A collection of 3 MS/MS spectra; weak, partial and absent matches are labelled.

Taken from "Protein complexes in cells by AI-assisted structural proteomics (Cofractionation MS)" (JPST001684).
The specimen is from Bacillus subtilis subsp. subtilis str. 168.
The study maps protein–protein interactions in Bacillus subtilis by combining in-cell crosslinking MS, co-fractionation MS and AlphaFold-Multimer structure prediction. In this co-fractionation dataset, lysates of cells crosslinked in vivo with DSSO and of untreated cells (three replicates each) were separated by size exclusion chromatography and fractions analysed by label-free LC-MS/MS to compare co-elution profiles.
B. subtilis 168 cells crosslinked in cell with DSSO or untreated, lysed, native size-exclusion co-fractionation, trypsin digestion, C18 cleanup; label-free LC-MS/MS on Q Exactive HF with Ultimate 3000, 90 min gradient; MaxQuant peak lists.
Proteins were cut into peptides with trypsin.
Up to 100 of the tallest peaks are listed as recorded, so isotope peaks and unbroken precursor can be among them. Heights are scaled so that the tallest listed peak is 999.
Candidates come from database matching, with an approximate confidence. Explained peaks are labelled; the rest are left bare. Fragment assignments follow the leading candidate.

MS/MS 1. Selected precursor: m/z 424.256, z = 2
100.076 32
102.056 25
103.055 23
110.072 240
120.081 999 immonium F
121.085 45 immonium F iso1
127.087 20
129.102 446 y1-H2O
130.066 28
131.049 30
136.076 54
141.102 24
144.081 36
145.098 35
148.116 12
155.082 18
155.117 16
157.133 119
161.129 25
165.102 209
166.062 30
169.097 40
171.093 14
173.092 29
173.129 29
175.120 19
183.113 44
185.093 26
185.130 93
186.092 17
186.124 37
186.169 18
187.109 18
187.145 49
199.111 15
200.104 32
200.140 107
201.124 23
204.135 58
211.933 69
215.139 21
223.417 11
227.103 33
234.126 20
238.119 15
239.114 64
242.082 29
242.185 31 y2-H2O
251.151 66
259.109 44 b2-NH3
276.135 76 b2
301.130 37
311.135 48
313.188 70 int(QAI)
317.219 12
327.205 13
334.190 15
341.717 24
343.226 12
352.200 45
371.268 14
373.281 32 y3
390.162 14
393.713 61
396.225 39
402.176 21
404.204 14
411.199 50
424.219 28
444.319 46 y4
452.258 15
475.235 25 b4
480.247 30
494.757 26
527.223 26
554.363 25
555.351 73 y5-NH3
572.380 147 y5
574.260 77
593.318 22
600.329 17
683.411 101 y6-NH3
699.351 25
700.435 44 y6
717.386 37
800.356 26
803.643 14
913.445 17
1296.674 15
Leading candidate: FQQAILK - favoured, 75% or none of these - outside chance, 25%
Measured neutral mass: 846.497 Da

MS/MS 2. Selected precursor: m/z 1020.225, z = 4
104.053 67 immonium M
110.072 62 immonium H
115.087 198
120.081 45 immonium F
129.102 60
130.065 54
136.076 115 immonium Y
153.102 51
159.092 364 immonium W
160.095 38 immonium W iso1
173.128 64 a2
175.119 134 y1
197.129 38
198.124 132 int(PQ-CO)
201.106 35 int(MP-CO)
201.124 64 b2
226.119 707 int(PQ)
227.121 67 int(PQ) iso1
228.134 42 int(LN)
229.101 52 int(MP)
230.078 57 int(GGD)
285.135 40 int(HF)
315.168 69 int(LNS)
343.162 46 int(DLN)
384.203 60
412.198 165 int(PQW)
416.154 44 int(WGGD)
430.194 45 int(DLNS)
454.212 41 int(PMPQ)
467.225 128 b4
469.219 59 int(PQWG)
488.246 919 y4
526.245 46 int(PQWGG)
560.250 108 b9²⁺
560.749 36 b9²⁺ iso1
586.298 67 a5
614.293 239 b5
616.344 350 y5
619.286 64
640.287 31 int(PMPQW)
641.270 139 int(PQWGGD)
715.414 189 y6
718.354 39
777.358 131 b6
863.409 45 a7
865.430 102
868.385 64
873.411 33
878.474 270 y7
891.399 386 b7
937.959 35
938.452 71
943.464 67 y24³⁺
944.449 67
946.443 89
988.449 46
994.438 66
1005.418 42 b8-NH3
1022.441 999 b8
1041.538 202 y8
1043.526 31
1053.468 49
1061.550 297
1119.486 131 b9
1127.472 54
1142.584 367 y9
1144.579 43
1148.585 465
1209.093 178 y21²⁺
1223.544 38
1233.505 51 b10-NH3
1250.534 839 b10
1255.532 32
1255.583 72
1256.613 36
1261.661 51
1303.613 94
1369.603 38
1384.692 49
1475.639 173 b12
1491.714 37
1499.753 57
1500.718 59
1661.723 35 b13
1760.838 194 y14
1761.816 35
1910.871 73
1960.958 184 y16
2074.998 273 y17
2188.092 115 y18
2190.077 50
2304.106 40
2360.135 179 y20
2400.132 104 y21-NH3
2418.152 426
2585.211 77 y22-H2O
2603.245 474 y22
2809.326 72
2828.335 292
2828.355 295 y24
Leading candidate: SLEHFYNMPMPQWGGDLNSLNFDEITYYVKPSER - secure, 99%
Modified residues: none
Formula: C185H265N45O56S2
Monoisotopic mass: 4076.8713 Da
Measured neutral mass: 4076.871 Da
Stretches of unproven order: S1-L2, E3-H4, P11-Q12, G15-D16, S19-L20, N21-I25, P31-E33

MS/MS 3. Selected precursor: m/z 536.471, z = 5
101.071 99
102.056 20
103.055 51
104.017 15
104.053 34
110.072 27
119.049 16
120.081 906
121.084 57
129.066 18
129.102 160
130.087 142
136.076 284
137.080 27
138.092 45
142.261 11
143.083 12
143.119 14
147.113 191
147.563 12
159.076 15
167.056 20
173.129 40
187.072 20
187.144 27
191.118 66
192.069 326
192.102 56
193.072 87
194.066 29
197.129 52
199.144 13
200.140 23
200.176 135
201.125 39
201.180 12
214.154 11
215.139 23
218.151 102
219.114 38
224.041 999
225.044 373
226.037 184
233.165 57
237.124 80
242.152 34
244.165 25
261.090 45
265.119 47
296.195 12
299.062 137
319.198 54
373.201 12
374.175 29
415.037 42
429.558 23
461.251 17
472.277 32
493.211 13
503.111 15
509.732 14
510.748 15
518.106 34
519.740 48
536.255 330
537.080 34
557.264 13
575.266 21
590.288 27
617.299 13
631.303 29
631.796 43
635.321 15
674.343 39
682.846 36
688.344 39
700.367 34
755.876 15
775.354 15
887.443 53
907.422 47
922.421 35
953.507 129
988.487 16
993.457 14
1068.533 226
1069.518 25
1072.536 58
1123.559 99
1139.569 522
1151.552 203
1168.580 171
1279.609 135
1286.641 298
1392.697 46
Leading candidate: no peptide assigned
Measured neutral mass: 2677.319 Da